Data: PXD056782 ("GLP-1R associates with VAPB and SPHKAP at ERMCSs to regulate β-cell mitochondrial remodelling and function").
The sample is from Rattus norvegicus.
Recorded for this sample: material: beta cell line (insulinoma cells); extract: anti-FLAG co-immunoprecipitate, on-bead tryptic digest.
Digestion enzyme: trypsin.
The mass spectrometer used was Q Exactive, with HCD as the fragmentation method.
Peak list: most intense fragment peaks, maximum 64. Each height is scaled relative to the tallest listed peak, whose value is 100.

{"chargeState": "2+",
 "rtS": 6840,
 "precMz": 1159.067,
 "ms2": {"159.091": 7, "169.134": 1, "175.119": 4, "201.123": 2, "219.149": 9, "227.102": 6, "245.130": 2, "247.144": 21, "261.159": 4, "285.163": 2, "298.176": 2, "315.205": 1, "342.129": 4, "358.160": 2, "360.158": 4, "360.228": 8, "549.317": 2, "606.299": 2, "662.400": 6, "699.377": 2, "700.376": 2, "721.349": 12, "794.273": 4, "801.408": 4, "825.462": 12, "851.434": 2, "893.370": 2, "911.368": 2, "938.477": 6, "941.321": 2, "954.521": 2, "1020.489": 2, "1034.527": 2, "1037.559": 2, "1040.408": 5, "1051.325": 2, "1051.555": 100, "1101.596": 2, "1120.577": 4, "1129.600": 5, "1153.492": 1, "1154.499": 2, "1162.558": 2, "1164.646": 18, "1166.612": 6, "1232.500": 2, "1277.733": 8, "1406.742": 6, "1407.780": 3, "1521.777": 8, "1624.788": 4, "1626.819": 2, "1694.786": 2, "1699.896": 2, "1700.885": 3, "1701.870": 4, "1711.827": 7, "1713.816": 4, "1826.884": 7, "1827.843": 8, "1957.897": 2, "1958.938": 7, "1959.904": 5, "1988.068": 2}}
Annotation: 175.119 is y1 +R, 549.317 is y4 +NFI, 662.400 is y5 +L, 825.462 is y6 +Y, 954.521 is y7 +E, 1051.555 is y8 +P, 1164.646 is y9 +I, 1277.733 is y10 +L, 1406.742 is y11 +E, 1521.777 is y12 +D, 1624.788 is y13 +C, 1711.827 is y14 +S, 1826.884 is y15 +D, 1957.897 is y16 +M, 247.144 is b2 +VF, 360.228 is b3 +I, 606.299 is b5 +MD, 911.368 is b8 +SCD, 1040.408 is b9 +E, 1153.492 is b10 +L, 1034.527 is y8-NH3, 1694.786 is y14-NH3, 893.370 is b8-H2O, 219.149 is a2, 227.102 is internal PE, 245.130 is internal IM, 261.159 is internal FI, 358.160 is internal DEL, 360.158 is internal IMD, 1154.499 is b10 isotope
Candidate peptides:
#1 VFIMDSCDELIPEYLNFIR	99%
Elemental formula: C106H161N23O31S2 | Theoretical neutral mass: 2316.1170 Da | Intensity explained: 69% | Cleavages seen: 15 of 18 | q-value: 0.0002 | Source protein: Heat shock protein HSP 90-beta (Hsp90ab1, P34058) | Observed mass: 2316.119 Da | Residues whose order the peaks leave open: V1-F2, N16-I18